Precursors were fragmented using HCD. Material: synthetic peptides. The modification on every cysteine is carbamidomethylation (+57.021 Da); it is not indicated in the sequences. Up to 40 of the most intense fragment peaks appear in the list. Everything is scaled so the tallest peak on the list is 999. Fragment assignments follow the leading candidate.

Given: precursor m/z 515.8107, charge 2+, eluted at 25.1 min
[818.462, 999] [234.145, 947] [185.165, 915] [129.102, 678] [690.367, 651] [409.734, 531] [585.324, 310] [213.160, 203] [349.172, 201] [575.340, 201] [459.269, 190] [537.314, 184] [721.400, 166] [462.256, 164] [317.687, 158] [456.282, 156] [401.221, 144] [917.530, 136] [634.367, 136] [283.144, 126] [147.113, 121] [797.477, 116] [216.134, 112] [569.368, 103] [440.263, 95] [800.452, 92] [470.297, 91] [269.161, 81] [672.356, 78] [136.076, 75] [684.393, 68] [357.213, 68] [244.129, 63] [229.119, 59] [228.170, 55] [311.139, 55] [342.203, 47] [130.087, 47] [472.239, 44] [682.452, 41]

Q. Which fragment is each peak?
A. y_7 at 818.462, y_2 at 234.145, a_2 at 185.165, y_1-H2O at 129.102, y_6 at 690.367, y_7++ at 409.734, b_2 at 213.160, y_3 at 349.172, y_5 at 575.340, y_8++ at 459.269, y_4 at 462.256, b_4 at 456.282, y_7-NH3++ at 401.221, y_8 at 917.530, y_1 at 147.113, b_7 at 797.477, y_2-H2O at 216.134, b_5 at 569.368, y_7-H2O at 800.452, int KDII at 470.297, y_6-H2O at 672.356, int KDI at 357.213, int KD at 244.129, int DI at 229.119, int VK at 228.170, int DII at 342.203, y_1-NH3 at 130.087, b_6 at 682.452

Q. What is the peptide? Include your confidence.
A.
- LVKDIIDSK	near certain, 99%

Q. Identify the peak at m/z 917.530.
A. m/z 917.530 is labelled y_8, which refers to the last 8 residues (VKDIIDSK), charge 1+.

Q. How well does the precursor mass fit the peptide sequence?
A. Calculated m/z: 515.8108; error: -0.2 ppm.

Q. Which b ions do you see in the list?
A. b2, b4, b5, b6 and b7.